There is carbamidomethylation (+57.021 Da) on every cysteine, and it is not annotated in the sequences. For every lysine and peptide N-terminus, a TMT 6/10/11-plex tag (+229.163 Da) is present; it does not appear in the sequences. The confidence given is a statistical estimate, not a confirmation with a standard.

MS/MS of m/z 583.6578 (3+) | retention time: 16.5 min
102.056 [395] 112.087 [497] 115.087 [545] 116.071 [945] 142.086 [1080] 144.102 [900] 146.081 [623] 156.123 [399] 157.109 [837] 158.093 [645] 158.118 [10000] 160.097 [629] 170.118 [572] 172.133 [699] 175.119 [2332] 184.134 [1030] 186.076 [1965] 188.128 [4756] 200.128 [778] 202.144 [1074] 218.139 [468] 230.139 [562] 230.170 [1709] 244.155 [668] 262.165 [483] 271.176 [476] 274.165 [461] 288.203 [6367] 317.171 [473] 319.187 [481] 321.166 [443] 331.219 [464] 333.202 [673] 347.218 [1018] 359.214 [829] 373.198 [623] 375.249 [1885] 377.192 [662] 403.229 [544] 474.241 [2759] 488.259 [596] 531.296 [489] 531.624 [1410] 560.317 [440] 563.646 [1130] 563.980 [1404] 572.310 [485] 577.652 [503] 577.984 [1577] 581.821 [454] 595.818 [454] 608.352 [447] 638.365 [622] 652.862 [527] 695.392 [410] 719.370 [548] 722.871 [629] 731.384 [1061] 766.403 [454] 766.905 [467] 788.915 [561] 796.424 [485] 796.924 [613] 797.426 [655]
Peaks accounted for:
175.119: y1+
288.203: y2+
403.229: y3+
638.365: y8++
359.214: b1+
474.241: b2+
531.296: b5++
595.818: b6++
731.384: b8++
157.109: y1-H2O+
158.093: y1-NH3+
271.176: y2-NH3+
722.871: b8-NH3++
331.219: a1+
577.652: parent-H2O+++
577.984: parent-NH3+++
102.056: Imm-E
112.087: Imm-R-NH3
230.170: whole tag
Interpretation: EDTEKERDLR
Confidence: confident
PTMs: only the fixed ones; Theoretical neutral mass: 1747.9470 Da; Mass error: +2.6 ppm; Explained intensity: 34%; Backbone bonds with an ion: 7 of 9; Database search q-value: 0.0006; Protein match: Troponin I, fast skeletal muscle (Tnni2, P13412); Stretches of unproven order: T3-K5

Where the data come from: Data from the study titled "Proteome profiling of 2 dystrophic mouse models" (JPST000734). In terms of species, the sample is from Mus musculus. Conditions of this sample: strain: C57BL/6 background; material: tibialis anterior muscle; health: mixed: healthy and Duchenne muscular dystrophy models; time: 80 weeks of age; multiplexed genotypes: wild type, mdx, mdx52 (3 mice each); fraction: IEF fraction 46. The peptides come from proteins digested with trypsin. Mass spectrometer Q Exactive, fragmentation HCD.